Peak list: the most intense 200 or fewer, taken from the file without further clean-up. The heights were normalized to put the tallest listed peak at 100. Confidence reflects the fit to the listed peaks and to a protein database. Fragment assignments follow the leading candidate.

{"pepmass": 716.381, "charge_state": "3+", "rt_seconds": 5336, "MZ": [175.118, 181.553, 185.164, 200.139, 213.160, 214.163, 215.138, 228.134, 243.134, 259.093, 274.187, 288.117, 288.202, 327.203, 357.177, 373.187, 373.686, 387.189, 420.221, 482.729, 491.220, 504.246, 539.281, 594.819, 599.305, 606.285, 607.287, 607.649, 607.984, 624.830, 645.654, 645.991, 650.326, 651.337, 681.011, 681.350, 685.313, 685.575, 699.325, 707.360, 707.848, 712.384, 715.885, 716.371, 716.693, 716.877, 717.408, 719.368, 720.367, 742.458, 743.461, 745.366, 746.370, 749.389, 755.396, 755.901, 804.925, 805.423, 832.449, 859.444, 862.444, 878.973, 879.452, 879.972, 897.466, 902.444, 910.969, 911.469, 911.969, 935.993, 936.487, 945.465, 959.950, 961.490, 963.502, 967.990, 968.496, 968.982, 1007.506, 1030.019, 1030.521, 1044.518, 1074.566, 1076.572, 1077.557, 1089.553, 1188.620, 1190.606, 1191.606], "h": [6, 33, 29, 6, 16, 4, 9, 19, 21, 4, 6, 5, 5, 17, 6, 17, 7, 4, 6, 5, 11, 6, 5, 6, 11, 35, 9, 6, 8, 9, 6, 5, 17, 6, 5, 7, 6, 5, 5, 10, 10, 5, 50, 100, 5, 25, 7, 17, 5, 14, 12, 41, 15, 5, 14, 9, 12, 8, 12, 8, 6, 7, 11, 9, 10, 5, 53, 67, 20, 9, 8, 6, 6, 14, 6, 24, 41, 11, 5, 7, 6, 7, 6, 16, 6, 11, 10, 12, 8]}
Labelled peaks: 911.469: y18++ M+1, 910.969: y18++, 745.366: y7, 968.496: y19++ M+1, 185.164: a2, 967.990: y19++, 911.969: y18++ M+2, 373.187: y7++, 327.203: b3, 213.160: b2, 746.370: y7 M+1, 755.396: y15++, 804.925: y16++, 755.901: y15++ M+1, 935.993: y19-CH4SO++, 936.487: y19-CH4SO++ M+1, 805.423: y16++ M+1, 607.984: y18+++ M+1, 373.686: y7++ M+1, 878.973: y18-CH4SO++, 607.649: y18+++, 175.118: y1, 862.444: y17++, 539.281: b5, 214.163: b2 M+1
Ranked matches:
  VINPDVGSGLSHLLPPAM(+15.99)SAR, 90%
Theoretical neutral mass: 2146.1205 Da; Intensity explained: 38%; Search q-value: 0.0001; Organism: Mus musculus; Neutral mass: 2146.121 Da; Residues whose order the peaks leave open: V1-I2, G7-L14, P15-A20
Likely interfering peptide: IEVQELLGETGSR/2 at m/z 715.88, with 243.134: b2, 420.221: y4, 599.305: b5, 606.285: y6, 712.384: b6, 719.368: y7, 832.449: y8, 961.490: y9, 1089.553: y10, 1188.620: y11

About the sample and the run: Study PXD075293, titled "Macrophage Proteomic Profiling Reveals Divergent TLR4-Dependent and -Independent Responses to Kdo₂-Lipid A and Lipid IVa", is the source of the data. The sample analysed here came from Mus musculus. Experimental condition: strain: immortalized bone-marrow-derived macrophages (iBMDM); material: cells; genotype: wild type; treatment: Pam3CSK4 priming then transfected Kdo2-lipid A (double stimulation); time: 6 h priming then 24 h transfection. Enzyme: trypsin. Acquisition: HCD on LTQ Orbitrap Elite.